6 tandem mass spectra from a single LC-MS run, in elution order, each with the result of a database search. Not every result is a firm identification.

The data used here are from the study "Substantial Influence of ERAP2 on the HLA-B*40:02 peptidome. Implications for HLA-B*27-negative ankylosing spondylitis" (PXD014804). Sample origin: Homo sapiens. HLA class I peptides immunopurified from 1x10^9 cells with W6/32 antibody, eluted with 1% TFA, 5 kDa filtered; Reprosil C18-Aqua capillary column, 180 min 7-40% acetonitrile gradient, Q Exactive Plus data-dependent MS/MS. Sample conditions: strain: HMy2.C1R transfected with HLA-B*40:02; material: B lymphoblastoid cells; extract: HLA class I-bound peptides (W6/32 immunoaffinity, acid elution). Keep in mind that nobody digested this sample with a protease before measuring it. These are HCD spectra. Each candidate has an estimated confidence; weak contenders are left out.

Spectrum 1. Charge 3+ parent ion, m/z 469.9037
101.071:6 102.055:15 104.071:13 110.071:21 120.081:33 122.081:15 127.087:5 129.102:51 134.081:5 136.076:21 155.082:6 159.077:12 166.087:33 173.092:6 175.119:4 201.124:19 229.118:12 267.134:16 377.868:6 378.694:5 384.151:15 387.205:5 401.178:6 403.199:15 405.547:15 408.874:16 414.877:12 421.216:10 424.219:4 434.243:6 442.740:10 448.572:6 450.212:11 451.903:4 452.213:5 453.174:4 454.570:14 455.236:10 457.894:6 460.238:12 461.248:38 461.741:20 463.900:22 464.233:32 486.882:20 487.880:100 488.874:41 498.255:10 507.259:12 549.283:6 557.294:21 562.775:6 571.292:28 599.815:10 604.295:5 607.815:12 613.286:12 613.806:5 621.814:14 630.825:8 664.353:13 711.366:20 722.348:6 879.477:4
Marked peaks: 166.087 is y(1) +F, 267.134 is y(2) +T, 378.694 is b(6)++, 442.740 is b(7)++ +K, 507.259 is b(8)++ +E, 571.292 is b(9)++ +Q, 621.814 is b(10)++ +T, 460.238 is y(7)-NH3++, 498.255 is b(8)-H2O++, 562.775 is b(9)-NH3++, 463.900 is precursor-H2O+++, 464.233 is precursor-NH3+++, 101.071 is immonium Q, 102.055 is immonium E, 120.081 is immonium F
Match: READRQKEQTF
Chance of being right: 0.90
PTMs: none | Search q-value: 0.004

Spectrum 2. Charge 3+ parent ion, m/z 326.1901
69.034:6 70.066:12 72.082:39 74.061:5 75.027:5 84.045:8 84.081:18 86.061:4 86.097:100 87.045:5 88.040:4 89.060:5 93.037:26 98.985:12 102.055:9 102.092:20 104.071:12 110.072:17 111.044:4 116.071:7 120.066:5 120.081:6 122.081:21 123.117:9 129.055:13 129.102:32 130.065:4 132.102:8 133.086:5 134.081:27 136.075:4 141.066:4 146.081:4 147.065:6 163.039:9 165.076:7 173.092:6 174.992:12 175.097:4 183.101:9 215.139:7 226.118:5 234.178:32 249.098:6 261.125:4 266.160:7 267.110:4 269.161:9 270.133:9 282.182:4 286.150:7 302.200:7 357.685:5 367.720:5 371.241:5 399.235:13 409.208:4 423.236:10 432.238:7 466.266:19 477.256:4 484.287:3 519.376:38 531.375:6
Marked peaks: 132.102 is y(1) +L, 484.287 is y(4) +HSK, 367.720 is y(6)++ +HL, 432.238 is y(7)++ +E, 423.236 is b(7)++, 215.139 is a(2), 84.045 is immonium E-H2O, 84.081 is immonium K-NH3, 86.097 is immonium L/I, 102.055 is immonium E, 110.072 is immonium H
Match: LEHLHSKL
Chance of being right: 0.35

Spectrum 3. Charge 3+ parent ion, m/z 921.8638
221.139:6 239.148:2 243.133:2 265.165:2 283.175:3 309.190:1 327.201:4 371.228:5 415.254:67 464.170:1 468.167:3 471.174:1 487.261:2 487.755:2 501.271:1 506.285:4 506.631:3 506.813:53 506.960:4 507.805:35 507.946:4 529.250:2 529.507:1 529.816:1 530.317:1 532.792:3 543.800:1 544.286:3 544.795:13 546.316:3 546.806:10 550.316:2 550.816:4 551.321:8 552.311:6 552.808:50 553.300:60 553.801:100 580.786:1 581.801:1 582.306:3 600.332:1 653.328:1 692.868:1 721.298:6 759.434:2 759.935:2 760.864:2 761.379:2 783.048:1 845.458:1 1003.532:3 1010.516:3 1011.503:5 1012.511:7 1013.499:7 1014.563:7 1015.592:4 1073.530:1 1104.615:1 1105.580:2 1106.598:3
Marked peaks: no assignments
Match: no peptide assigned

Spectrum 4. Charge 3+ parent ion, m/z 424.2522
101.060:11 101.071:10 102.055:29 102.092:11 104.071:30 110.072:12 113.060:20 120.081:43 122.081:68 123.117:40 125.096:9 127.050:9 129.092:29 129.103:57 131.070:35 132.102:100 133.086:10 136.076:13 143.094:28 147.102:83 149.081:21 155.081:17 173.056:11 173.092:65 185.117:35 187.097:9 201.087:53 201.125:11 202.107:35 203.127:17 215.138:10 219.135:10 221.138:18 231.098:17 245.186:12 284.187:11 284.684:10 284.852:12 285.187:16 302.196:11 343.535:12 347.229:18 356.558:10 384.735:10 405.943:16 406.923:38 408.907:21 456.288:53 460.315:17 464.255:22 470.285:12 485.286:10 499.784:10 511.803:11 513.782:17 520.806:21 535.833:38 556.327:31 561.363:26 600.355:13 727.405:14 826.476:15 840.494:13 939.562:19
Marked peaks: 132.102 is y(1) +L, 245.186 is y(2) +L, 535.833 is y(9)++, 600.355 is y(10)++ +E, 201.087 is b(2) +AE, 513.782 is b(9)++, 285.187 is y(5)-H2O++, 173.092 is a(2), 102.055 is immonium E
Match: AEVERVKDVLL
Chance of being right: 0.90
PTMs: none | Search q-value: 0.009

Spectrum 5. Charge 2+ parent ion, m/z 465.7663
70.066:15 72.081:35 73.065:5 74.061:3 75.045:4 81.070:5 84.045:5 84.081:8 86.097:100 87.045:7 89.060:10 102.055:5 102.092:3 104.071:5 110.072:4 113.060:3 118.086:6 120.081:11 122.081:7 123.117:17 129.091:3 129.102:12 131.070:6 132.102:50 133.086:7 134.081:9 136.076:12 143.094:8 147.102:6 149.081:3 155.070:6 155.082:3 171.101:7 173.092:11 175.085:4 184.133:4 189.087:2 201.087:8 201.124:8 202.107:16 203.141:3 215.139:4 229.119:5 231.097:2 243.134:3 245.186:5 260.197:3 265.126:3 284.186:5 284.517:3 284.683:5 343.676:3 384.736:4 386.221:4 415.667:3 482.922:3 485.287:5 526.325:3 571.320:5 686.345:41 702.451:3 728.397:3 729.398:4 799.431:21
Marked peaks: 132.102 is y(1) +L, 245.186 is y(2) +L, 571.320 is b(5), 686.345 is b(6) +D, 343.676 is b(6)++, 799.431 is b(7) +L, 189.087 is a(2), 201.124 is int. DL-CO, 229.119 is int. DL, 72.081 is immonium V, 84.045 is immonium E-H2O, 86.097 is immonium L/I, 102.055 is immonium E
Match: SERVVDLL
Chance of being right: 0.35

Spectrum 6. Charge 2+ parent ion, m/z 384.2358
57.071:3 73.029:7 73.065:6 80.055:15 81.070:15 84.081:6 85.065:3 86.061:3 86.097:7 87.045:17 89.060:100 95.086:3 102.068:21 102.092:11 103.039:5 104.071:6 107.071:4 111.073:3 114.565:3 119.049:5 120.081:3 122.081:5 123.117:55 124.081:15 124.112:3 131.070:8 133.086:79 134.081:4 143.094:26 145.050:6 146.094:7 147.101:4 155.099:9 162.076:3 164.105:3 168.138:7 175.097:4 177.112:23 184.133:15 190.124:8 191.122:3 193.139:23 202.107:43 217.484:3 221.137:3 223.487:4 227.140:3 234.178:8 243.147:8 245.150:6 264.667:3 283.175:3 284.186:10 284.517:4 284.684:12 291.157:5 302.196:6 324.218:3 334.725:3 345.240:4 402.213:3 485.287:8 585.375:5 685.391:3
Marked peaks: no assignments
Match: no peptide assigned